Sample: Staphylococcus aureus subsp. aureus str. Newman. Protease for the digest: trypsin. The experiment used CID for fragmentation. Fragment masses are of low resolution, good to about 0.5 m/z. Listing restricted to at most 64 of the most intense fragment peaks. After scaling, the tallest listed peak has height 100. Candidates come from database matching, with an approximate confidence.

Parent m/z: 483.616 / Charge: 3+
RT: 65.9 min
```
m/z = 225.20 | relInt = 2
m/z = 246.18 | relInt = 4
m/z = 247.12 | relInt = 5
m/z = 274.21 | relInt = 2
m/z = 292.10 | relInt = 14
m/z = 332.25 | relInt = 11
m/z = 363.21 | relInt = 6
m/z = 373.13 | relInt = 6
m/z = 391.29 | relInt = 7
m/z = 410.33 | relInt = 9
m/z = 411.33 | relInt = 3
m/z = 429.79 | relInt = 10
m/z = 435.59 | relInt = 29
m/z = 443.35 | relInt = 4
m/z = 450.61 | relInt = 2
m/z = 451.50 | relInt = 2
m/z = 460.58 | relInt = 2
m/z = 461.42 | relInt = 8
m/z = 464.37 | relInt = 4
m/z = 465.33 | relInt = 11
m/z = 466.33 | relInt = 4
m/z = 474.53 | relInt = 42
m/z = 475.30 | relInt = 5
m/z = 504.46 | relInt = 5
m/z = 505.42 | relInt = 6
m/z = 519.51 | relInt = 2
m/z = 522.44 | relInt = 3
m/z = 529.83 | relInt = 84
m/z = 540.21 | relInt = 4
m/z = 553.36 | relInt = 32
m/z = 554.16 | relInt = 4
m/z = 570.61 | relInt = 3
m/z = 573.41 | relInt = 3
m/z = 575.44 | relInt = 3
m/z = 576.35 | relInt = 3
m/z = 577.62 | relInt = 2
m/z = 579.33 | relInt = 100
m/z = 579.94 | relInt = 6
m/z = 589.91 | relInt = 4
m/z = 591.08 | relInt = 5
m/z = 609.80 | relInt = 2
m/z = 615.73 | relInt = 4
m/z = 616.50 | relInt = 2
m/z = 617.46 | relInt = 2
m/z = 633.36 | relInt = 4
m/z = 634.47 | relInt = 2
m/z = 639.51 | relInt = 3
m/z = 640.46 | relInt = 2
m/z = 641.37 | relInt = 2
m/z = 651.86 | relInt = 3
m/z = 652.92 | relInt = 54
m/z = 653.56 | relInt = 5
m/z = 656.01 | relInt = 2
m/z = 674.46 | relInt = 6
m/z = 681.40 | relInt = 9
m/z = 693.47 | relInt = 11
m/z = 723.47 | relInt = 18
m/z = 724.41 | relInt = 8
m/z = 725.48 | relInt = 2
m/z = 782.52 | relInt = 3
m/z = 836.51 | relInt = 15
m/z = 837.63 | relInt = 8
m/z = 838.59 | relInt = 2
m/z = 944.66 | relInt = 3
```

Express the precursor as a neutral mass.
1447.826 Da, which is the difference m/z − 1.00728 multiplied by 3.

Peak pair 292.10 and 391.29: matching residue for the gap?
The residue matching the gap of 99.19 is valine (V), residue mass 99.07.

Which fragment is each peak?
y5 = 522.44 | y8++ = 429.79 | y10++ = 529.83 | y11++ = 579.33 | y12++ = 652.92 | y12+++ = 435.59 | y13++ = 681.40 | b3 = 292.10 | b4 = 391.29

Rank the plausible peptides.
SGFVSIIGR(+10.01)PNVGK(+8.01)
Posterior probability: 99%